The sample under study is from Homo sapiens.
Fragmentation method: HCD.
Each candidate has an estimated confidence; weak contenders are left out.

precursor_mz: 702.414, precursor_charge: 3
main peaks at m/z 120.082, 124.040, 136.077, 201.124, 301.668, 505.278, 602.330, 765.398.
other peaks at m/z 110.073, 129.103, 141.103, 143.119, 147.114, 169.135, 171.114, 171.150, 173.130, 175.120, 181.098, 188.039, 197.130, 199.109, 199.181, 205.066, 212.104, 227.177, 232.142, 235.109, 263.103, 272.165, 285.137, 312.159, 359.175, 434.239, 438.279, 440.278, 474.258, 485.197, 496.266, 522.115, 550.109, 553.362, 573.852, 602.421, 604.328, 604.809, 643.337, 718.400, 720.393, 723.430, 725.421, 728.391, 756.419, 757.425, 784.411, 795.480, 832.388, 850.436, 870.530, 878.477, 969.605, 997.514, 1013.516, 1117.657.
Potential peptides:
  FGPDKKLKLSILYPATTGR	90%
Explained intensity: 50% | Taxon: Homo sapiens | Order not shown by the fragments: F1-I11
Fragment matches: 120.082 [imm. F], 136.077 [imm. Y], 173.130 [int(LS-CO)], 175.120 [y1], 199.181 [int(IL-CO)], 201.124 [int(LS)], 227.177 [int(IL)], 232.142 [y2], 301.668 [y6^2], 434.239 [y4], 505.278 [y5], 602.330 [y6], 765.398 [y7], 878.477 [y8]